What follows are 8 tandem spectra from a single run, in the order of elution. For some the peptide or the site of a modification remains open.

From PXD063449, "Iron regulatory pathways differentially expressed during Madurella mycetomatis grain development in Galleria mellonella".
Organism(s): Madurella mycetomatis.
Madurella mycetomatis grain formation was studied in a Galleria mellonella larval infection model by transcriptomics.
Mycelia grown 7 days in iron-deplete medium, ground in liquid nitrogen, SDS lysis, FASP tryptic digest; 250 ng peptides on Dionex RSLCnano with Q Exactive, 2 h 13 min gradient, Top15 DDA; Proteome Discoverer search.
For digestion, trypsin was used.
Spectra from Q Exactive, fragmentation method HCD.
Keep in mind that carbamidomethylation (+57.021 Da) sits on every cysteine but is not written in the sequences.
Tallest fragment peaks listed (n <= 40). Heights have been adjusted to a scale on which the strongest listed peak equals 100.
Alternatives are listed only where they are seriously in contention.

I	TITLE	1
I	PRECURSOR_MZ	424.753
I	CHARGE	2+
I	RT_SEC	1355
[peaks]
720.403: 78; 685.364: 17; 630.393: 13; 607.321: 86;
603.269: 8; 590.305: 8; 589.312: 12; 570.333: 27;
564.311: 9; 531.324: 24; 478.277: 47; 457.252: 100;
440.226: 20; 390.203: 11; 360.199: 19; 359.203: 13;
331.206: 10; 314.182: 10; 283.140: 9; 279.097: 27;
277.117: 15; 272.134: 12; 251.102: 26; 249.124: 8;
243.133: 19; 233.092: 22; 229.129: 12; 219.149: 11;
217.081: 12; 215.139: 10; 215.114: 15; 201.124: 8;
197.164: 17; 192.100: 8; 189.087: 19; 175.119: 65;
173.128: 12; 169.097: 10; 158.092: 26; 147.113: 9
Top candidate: GVKEFLR 25%
Labelled peaks:
  158.09 y1-NH3
  175.12 y1
  564.31 y4

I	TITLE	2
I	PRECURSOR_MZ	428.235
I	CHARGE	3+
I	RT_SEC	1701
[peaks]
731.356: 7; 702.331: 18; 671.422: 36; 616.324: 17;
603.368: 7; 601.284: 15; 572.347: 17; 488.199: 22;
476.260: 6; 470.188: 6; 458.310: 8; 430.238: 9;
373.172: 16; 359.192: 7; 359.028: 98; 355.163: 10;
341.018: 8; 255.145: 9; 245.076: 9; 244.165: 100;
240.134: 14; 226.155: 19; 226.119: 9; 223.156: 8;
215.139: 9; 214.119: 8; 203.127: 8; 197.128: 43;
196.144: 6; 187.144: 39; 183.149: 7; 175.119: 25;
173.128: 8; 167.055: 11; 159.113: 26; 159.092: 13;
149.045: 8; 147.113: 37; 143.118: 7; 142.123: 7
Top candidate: no confident match

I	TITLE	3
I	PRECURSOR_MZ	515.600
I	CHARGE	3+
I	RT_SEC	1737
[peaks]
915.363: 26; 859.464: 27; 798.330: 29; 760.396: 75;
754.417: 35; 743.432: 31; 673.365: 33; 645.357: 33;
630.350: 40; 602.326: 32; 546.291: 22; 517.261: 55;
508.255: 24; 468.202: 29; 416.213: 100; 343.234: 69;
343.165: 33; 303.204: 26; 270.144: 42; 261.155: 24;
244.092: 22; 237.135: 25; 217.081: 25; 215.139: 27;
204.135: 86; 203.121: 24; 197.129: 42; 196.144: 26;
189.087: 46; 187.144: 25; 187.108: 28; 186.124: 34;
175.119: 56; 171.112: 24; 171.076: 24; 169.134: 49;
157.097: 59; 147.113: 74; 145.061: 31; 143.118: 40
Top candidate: SGDGGKLEGVVQDVGK 70%
Labelled peaks:
  145.06 b2
  147.11 y1
  186.12 y2-H2O
  187.11 y2-NH3
  204.14 y2
  303.20 y3
  546.29 y5
  645.36 y6

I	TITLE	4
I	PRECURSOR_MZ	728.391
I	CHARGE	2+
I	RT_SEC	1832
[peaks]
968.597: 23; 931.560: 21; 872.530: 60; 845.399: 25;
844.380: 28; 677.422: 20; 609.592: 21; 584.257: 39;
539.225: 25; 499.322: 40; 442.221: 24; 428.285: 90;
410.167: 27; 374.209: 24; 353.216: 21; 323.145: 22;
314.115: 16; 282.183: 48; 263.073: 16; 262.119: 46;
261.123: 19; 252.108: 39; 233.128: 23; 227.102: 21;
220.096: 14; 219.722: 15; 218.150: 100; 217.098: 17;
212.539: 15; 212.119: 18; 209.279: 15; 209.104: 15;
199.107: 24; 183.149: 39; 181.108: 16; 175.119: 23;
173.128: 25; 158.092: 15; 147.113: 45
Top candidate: not identified

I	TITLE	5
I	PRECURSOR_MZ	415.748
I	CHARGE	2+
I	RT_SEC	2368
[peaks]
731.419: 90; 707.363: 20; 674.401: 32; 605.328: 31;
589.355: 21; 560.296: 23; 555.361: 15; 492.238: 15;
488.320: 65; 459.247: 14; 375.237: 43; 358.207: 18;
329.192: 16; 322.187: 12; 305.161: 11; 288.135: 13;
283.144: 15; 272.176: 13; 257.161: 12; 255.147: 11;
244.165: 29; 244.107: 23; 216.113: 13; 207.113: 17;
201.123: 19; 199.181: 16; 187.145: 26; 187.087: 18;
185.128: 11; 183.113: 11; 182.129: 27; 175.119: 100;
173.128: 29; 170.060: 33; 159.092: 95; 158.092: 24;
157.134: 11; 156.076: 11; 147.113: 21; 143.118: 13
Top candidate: VGWITVR 95%
Share of listed intensity explained: 57%
Bonds covered: 5 of 6
Species: Madurella mycetomatis
Labelled peaks:
  158.09 y1-NH3
  159.09 Imm-W
  173.13 int TV-CO
  175.12 y1
  183.11 int TV-H2O
  201.12 int TV
  216.11 int GW-CO
  244.11 int GW
  257.16 y2-NH3
  329.19 y5-NH3^2
  358.21 y3-NH3
  375.24 y3
  488.32 y4
  674.40 y5
  731.42 y6

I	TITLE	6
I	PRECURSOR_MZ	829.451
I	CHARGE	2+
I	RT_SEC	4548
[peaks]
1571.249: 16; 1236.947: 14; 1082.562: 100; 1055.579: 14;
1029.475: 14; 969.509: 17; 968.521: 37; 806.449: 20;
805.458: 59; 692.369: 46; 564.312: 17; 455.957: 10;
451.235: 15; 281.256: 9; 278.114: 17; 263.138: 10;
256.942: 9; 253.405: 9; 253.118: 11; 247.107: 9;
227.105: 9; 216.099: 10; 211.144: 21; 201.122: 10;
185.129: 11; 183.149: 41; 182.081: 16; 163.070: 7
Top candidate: no reliable match

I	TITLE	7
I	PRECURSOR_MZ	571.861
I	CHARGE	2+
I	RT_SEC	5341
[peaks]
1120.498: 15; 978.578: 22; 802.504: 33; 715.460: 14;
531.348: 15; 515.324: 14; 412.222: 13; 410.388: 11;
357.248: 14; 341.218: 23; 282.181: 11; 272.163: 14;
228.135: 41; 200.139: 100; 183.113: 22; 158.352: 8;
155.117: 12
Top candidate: NLISALTGLLK 90%
Share of listed intensity explained: 59%
Bonds covered: 4 of 10
Species: Madurella mycetomatis
Labelled peaks:
  200.14 a2
  228.14 b2
  341.22 b3
  531.35 y5
  715.46 y7
  802.50 y8

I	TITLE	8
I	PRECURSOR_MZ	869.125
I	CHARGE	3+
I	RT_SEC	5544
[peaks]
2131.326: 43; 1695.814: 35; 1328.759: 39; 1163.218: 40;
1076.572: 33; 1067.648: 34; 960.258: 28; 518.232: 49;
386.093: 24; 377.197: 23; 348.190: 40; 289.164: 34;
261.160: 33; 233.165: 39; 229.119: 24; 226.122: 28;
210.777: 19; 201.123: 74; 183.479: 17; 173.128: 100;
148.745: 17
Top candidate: not identified